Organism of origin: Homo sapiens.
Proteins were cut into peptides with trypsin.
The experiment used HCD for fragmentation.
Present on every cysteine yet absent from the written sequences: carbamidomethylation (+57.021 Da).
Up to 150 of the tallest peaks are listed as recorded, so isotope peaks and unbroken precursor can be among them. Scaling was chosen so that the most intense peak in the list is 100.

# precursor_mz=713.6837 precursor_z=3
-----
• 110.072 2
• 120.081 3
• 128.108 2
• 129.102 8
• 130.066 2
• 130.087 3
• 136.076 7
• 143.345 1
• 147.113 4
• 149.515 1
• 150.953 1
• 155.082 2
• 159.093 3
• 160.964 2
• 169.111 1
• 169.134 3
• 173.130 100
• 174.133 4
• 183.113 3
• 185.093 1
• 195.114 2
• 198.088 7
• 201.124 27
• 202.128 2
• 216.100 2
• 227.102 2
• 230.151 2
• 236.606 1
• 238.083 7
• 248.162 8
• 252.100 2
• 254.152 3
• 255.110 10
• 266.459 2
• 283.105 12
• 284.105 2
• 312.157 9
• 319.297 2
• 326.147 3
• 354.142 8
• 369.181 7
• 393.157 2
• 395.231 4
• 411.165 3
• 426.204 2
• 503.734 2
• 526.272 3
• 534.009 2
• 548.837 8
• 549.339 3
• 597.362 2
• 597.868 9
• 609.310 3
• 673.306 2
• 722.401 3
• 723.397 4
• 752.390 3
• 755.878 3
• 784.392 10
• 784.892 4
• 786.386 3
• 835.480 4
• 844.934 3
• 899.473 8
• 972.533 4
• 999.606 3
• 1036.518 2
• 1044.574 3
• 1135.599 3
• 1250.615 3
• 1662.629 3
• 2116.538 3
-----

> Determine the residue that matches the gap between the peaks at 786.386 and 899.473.
They sit 113.087 apart, and that matches leucine or isoleucine (L/I) (residue mass 113.084).

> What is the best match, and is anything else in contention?
SLEGGGAGPVDYHLLM[+15.9949]MFTK
Confidence: 95%

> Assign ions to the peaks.
147.113 [y1]; 248.162 [y2]; 395.231 [y3]; 526.272 [y4]; 673.306 [y5]; 786.386 [y6]; 899.473 [y7]; 755.878 [y12++]; 784.392 [y13++]; 201.124 [b2]; 129.102 [y1-H2O]; 130.087 [y1-NH3]; 230.151 [y2-H2O]; 609.310 [y5-CH4SO]; 835.480 [y7-CH4SO]; 972.533 [y8-CH4SO]; 1135.599 [y9-CH4SO]; 752.390 [y13-CH4SO++]; 183.113 [b2-H2O]; 312.157 [b3-H2O]; 369.181 [b4-H2O]; 426.204 [b5-H2O]; 173.130 [a2]; 155.082 [internal-GP]; 254.152 [internal-GPV]; 110.072 [imm H]; 120.081 [imm F]; 136.076 [imm Y]; 174.133 [a2 13C]; 202.128 [b2 13C]; 784.892 [y13++ 13C]

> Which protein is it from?
Xyloside xylosyltransferase 1 (XXYLT1, Q8NBI6), residues 88 to 107.

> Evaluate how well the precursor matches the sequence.
Calculated m/z: 713.6798; error: +5.4 ppm.